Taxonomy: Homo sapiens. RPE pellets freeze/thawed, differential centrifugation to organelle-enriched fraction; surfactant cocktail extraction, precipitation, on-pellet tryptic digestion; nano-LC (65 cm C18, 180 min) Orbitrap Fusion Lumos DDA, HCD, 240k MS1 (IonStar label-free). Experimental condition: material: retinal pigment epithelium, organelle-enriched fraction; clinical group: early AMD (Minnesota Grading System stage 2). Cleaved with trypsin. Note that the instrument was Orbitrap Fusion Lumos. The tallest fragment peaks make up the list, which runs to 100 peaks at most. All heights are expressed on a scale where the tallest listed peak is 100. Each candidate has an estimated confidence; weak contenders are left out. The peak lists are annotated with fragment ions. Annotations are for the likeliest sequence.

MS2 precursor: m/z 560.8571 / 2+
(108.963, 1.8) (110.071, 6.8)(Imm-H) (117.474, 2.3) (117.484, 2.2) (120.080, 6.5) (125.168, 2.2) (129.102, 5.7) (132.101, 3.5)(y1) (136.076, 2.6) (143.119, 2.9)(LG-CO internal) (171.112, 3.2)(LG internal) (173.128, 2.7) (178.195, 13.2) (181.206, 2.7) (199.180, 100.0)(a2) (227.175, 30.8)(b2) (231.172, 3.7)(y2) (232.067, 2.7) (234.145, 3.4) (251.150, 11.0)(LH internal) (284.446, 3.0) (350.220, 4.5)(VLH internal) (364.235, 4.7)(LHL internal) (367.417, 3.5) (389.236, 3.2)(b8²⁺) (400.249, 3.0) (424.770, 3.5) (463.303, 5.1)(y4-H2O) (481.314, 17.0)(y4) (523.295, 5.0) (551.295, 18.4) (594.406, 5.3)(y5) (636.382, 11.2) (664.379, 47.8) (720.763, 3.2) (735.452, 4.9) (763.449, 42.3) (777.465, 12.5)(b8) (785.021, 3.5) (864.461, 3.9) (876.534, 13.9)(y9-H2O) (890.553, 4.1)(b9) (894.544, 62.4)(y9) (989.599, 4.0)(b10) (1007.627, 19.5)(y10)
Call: ILGGSVLHLVL
Conf.: firm
Modified residues: none
Calculated monoisotopic mass: 1119.7016 Da
Bonds covered: 7 of 10
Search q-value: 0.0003
Precursor neutral mass: 1119.700 Da
Cleavage: one end was not made by the enzyme